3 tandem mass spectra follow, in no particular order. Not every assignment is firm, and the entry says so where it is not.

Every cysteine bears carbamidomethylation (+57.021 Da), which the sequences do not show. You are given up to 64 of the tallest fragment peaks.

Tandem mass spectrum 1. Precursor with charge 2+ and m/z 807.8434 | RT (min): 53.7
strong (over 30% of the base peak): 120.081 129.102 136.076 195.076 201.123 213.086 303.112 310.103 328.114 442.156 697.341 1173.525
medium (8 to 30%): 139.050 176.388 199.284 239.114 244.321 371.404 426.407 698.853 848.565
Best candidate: NPDDPDTVDVIMHM(+15.99), toss-up; NPDDPDTVDVIMH(+15.99)M, long shot; NPDDPDTVDVIM(+15.99)HM, long shot
The doubt is over which residue is modified.
Annotated peaks (first sequence):
  303.112 y2
  1173.525 y10
  442.156 b4
  239.114 y2-64
  195.076 b2-17
  310.103 b3-17
  328.114 PDD internal

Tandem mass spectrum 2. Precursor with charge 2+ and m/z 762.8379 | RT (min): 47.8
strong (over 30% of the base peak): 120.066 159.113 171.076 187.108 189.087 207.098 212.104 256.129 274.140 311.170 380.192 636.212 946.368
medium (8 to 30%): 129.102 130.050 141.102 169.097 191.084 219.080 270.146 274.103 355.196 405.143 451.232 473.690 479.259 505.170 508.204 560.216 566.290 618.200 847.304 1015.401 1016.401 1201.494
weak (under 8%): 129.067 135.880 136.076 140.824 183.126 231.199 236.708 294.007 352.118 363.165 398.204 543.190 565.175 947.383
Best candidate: MSGECAPNVSVSVST, near certain
Modified residues: only the fixed ones; Formula: C60H101N17O25S2; Theoretical neutral mass: 1523.6596 Da; Termini: one end was not made by the enzyme; Order not fixed by the main ion series: M1-S2, G3-E4, P7-N8, S10-V13
Annotated peaks:
  120.066 y1
  207.098 y2
  219.080 b2
  405.143 b4
  565.175 b5
  636.212 b6
  847.304 b8
  946.368 b9
  189.087 y2-18
  618.200 b6-18
  1015.401 b10-18
  1201.494 b12-18
  191.084 a2
  256.129 SVS-18 internal
  274.103 SGE internal
  274.140 SVS internal
  311.170 PNV internal
  398.204 PNVS internal
  1016.401 b10-18 M+1

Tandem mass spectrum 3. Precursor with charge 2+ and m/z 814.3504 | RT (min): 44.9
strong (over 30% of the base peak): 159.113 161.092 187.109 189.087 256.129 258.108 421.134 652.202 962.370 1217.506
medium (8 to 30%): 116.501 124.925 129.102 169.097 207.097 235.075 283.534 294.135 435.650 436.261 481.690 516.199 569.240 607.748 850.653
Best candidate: M(+15.99)SGECAPNVSVSVSTS, very likely
Modified residues: oxidation on M1; Formula: C63H106N18O28S2; Theoretical neutral mass: 1626.6865 Da; Termini: one end was not made by the enzyme; Order not fixed by the main ion series: M1-S2, G3-E4, C5-A6, P7-V9, S10-V13, T15-S16
Annotated peaks:
  207.097 y2
  294.135 y3
  235.075 b2
  421.134 b4
  652.202 b6
  962.370 b9
  189.087 y2-18
  1217.506 b12-18

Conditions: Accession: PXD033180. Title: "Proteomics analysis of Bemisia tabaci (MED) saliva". Biological source: Bemisia tabaci. The study catalogues proteins in the saliva of the whitefly Bemisia tabaci (MED biotype). Adult females fed through parafilm on a sucrose artificial diet, and the saliva-enriched diet was collected after 6 and 24 hours. Diet without insects served as the control. Experimental condition: strain: MED (Q biotype); material: saliva in artificial diet; medium: artificial diet, 30% sucrose with rifampicin; time: 6 hours of feeding. The sample was digested using trypsin. Measured on Q Exactive.